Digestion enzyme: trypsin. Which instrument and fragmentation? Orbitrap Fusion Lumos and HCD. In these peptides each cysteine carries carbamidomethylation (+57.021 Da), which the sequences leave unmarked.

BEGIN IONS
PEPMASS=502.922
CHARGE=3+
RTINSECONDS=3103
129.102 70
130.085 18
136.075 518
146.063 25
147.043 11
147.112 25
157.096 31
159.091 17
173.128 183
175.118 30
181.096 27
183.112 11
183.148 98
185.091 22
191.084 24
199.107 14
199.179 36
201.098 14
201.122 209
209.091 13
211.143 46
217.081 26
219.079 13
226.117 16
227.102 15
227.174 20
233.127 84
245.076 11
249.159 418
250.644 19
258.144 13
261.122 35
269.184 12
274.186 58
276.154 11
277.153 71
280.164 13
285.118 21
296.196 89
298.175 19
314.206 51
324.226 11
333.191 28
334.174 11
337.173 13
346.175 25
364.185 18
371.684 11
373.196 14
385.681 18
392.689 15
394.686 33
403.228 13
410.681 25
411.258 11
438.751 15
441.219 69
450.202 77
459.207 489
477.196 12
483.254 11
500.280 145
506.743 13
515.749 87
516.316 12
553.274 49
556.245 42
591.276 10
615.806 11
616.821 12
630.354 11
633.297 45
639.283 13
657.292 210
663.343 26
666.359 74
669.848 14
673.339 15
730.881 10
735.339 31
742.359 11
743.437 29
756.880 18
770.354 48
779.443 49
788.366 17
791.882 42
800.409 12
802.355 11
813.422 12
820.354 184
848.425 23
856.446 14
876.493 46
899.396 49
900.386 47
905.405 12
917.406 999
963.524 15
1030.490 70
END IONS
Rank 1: YLSLLPYTDRHQ[Deamidated] (prob. 99%)
Theoretical neutral mass: 1505.7514 Da
Observed mass: 1505.744 Da
Stretches of unproven order: Y1-L2, H11-Q12
Fragment annotation: 285.118 -> y2+ | 441.219 -> y3+ | 556.245 -> y4+ | 657.292 -> y5+ | 820.354 -> y6+ | 410.681 -> y6++ | 917.406 -> y7+ | 459.207 -> y7++ | 1030.490 -> y8+ | 515.749 -> y8++ | 615.806 -> y10++ | 277.153 -> b2+ | 364.185 -> b3+ | 639.283 -> y5-H2O+ | 899.396 -> y7-H2O+ | 900.386 -> y7-NH3+ | 450.202 -> y7-H2O++ | 506.743 -> y8-H2O++ | 663.343 -> y11-H2O++ | 346.175 -> b3-H2O+ | 249.159 -> a2+ | 173.128 -> internal LS-CO | 183.112 -> internal LS-H2O | 183.148 -> internal LP-CO | 199.179 -> internal LL-CO | 201.122 -> internal LS | 211.143 -> internal LP | 217.081 -> internal TD | 227.174 -> internal LL | 233.127 -> internal PY-CO | 261.122 -> internal PY | 296.196 -> internal LSL-H2O | 314.206 -> internal LSL | 324.226 -> internal LLP | 411.258 -> internal SLLP | 477.196 -> internal PYTD | 633.297 -> internal PYTDR | 770.354 -> internal PYTDRH | 136.075 -> imm. Y